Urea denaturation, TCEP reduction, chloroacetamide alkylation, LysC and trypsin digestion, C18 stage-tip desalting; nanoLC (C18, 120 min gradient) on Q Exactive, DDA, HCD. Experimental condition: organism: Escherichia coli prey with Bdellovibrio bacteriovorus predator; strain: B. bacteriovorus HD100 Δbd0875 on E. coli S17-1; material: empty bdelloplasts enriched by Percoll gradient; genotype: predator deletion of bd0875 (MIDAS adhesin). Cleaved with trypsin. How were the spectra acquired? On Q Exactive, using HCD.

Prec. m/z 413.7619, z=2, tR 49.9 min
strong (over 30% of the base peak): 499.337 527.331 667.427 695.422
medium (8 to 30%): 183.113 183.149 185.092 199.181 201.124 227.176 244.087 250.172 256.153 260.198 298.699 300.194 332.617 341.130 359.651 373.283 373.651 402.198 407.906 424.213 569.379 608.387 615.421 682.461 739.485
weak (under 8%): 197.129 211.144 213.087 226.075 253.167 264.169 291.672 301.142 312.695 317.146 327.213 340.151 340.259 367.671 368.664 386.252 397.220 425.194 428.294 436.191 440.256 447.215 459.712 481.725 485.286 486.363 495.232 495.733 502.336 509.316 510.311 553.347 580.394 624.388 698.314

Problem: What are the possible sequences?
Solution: {"SGLRLPAL": "99%"}

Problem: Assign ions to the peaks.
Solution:
m/z 264.17: b(5)++
m/z 300.19: y(3)
m/z 312.70: b(6)++
m/z 327.21: internal-GLR
m/z 397.22: b(4)-NH3
m/z 499.34: a(5)
m/z 509.32: b(5)-H2O
m/z 527.33: b(5)
m/z 569.38: y(5)
m/z 624.39: b(6)
m/z 667.43: a(7)
m/z 682.46: y(6)
m/z 695.42: b(7)
m/z 739.49: y(7)

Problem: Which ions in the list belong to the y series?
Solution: y3, y5, y6 and y7.